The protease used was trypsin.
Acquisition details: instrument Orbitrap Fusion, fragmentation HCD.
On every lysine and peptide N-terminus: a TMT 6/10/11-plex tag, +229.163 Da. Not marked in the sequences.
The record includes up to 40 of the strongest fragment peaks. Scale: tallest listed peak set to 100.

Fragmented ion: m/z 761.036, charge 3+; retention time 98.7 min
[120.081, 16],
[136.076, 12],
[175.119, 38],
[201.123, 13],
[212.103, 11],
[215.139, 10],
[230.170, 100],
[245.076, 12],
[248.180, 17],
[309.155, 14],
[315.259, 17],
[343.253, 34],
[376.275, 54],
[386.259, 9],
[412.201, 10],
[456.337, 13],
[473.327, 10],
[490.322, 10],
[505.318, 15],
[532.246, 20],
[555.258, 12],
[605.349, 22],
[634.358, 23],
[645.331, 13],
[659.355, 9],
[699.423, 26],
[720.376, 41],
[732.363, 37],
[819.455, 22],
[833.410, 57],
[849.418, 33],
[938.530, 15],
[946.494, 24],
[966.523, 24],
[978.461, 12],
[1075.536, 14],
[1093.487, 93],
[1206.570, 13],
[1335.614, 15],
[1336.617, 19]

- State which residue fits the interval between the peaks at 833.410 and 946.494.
  The gap is 113.084, which matches leucine or isoleucine (L/I), residue mass 113.084.

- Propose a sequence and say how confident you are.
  {"LFDDEEDLEITSLQNDR": "99%"}

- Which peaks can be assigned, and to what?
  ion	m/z
F immonium	120.081
y1	175.119
internal SL	201.123
internal IT	215.139
cleaved tag	230.170
internal DE	245.076
a1	315.259
b1	343.253
b2	490.322
y4	532.246
b3	605.349
y5	645.331
b4	720.376
y6	732.363
y7	833.410
b5	849.418
y8	946.494
b6	978.461
y9	1075.536
b7	1093.487
b8	1206.570
b9	1335.614
b9+i	1336.617

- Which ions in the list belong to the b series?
  b1, b2, b3, b4, b5, b6, b7, b8 and b9.

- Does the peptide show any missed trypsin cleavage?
  No missed sites.